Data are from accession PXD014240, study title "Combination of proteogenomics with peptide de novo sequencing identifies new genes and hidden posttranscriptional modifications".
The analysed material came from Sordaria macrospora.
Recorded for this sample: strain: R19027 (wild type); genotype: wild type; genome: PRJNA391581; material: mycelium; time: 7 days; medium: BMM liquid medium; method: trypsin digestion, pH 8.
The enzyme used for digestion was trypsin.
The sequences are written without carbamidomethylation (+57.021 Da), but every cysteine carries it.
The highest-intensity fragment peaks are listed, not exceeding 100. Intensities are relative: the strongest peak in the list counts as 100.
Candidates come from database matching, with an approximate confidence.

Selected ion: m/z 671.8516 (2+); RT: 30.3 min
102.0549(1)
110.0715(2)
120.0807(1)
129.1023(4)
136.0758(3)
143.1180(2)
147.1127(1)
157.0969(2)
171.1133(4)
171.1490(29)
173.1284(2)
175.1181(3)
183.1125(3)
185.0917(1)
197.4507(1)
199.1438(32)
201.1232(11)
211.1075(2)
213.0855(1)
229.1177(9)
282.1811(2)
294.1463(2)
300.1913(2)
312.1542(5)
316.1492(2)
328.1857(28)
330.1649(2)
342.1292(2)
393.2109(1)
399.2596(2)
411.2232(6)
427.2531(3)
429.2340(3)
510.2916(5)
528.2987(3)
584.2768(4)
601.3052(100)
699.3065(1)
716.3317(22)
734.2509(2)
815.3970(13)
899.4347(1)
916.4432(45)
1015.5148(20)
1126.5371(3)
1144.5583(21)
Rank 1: VVEVTVDPNTNR (high, 99%)
Modifications: none; Molecular formula: C56H95N17O21; Monoisotopic mass: 1341.6888 Da; Precursor mass error: -0.1 ppm; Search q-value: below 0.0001; Organism: Sordaria macrospora; Measured neutral mass: 1341.689 Da
Fragment assignments: 102.05 imm. E | 171.15 a2 | 173.13 internal-VT-CO | 175.12 y1 | 183.11 internal-VT-H2O | 185.09 internal-DP-CO | 199.14 b2 | 201.12 internal-VT | 211.11 internal-VE-H2O | 213.09 internal-DP | 229.12 internal-VE | 300.19 a3 | 312.15 internal-VDP | 316.15 internal-TVD | 328.19 b3 | 330.16 internal-EVT | 399.26 a4 | 427.25 b4 | 429.23 internal-VEVT | 510.29 b5-H2O | 528.30 b5 | 584.28 y5-NH3 | 601.31 y5 | 699.31 y6-NH3 | 716.33 y6 | 815.40 y7 | 916.44 y8 | 1015.51 y9 | 1126.54 y10-H2O | 1144.56 y10